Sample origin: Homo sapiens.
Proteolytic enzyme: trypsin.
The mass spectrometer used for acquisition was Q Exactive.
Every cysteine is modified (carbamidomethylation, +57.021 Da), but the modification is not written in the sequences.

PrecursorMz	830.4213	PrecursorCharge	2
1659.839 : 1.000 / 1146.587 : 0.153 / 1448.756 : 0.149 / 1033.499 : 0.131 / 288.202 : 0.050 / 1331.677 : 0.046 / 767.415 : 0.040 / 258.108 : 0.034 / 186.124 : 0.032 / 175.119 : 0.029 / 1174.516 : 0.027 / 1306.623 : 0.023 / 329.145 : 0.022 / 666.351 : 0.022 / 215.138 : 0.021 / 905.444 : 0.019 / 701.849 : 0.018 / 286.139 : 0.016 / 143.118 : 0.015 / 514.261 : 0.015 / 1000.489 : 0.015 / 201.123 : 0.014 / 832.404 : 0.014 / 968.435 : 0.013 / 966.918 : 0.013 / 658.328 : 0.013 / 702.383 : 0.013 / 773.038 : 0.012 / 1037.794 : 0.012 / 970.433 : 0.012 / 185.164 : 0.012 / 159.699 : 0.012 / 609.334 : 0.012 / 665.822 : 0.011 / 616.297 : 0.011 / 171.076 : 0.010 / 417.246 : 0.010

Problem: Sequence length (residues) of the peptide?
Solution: It has 15 residues.

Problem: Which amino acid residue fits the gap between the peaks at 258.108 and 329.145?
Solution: They sit 71.037 apart, and that matches alanine (A) (residue mass 71.037).

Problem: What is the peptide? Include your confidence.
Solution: AGEAGKLEEVMQELR
Estimated probability: 99%

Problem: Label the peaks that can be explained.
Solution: 175.119: y1 | 258.108: b3 | 288.202: y2 | 329.145: b4 | 417.246: y3 | 514.261: b6 | 609.334: b7-H2O | 658.328: y5-H2O | 666.351: y11++ | 1033.499: y8 | 1146.587: y9 | 1659.839: precursor

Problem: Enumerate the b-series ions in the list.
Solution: b3, b4 and b6.

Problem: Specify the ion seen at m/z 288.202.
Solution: The ion y2 gives the peak at m/z 288.202; it corresponds to the last 2 residues (LR), charge 1+.

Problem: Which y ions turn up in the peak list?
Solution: y1, y2, y3, y8, y9 and y11.